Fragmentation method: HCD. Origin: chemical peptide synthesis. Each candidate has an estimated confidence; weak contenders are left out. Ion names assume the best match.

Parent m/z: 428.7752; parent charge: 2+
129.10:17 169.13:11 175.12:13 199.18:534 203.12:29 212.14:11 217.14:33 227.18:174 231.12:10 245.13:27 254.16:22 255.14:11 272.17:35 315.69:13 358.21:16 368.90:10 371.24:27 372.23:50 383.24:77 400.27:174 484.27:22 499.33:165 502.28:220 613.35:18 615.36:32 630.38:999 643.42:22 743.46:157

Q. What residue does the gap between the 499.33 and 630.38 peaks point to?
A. It works out to 131.05, which fits methionine (M) (residue mass 131.04).

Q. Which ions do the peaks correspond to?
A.
* 129.10 = y1-H2O
* 199.18 = a2
* 203.12 = int(MV-CO)
* 217.14 = int(IM-CO)
* 227.18 = b2
* 231.12 = int(MV)
* 245.13 = int(IM)
* 254.16 = int(PR)
* 315.69 = y5++
* 358.21 = b3
* 372.23 = y6++
* 383.24 = y3-NH3
* 400.27 = y3
* 484.27 = int(MVPR)
* 499.33 = y4
* 613.35 = y5-NH3
* 630.38 = y5
* 743.46 = y6

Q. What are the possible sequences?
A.
#1 IIMVPRK (0.95)